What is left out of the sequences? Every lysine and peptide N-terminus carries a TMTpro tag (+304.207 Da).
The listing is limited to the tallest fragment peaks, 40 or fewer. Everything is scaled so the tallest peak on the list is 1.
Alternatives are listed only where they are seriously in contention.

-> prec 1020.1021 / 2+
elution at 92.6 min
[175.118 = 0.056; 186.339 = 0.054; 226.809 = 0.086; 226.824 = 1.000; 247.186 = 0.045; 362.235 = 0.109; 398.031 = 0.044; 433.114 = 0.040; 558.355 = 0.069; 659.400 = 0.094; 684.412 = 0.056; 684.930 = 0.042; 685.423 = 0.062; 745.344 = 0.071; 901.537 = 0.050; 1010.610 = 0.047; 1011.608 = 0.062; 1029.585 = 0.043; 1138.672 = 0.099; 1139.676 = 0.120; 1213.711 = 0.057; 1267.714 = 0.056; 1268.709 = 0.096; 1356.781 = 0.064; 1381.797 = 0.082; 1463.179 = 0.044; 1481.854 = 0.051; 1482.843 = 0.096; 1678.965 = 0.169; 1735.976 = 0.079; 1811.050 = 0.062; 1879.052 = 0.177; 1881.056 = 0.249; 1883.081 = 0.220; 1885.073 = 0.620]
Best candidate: GPVTLEQLAAAPWILR [near certain]
Elemental formula: C89[13C]7H156N22[15N]2O24 | Calculated mass: 2038.1900 Da | Precursor error: -0.2 ppm | Bonds covered: 9 of 15 | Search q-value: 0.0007 | Observed mass: 2038.190 Da
Labelled peaks:
ion	m/z
y1	175.118
b1	362.235
b3	558.355
b4	659.400
y5	684.412
b6	901.537
y9	1010.610
b7	1029.585
y10	1138.672
y10 isotope	1139.676
b9	1213.711
y11	1267.714
y13	1481.854

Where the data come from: The digestion used trypsin. Data were collected on Orbitrap Fusion Lumos.